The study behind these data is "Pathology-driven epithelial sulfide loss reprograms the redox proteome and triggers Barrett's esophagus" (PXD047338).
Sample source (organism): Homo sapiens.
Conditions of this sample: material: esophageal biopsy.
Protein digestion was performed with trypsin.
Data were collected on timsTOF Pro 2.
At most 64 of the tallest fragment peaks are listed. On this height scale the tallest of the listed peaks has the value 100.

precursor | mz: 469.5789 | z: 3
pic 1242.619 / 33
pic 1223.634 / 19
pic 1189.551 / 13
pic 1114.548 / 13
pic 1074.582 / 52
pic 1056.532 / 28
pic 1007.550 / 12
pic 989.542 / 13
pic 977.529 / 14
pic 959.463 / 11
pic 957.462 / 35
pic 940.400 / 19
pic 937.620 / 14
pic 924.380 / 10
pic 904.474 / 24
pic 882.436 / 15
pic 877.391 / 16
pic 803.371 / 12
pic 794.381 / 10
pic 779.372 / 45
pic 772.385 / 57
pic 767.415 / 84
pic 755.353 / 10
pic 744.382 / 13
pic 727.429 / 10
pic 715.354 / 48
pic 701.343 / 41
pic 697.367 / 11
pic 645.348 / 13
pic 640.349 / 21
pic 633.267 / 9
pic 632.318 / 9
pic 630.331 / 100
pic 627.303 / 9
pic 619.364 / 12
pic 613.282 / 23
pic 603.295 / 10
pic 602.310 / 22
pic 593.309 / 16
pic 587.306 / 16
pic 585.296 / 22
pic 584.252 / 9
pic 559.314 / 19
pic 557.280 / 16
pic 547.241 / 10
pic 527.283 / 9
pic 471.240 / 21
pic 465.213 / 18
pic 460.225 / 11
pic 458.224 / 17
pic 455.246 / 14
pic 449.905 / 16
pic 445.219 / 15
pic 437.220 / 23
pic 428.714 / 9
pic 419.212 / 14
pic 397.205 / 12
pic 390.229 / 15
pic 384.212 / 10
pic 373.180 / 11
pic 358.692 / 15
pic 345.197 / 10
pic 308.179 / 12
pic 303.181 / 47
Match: FGQGIHHAAGQVGK 0.99
Cleavages seen: 7 of 13 | Measured neutral mass: 1405.715 Da | Order taken from the database: G2-Q3, G4-I5, H7-A8, G10-V12, G13-K14
Annotation: 559.314 y6, 767.415 y8, 384.212 y8^2+, 904.474 y9, 1074.582 y11, 630.331 y13^2+, 460.225 b9^2+, 602.310 b12^2+, 959.463 b10-NH3, 593.309 b12-H2O^2+, 1242.619 b13-H2O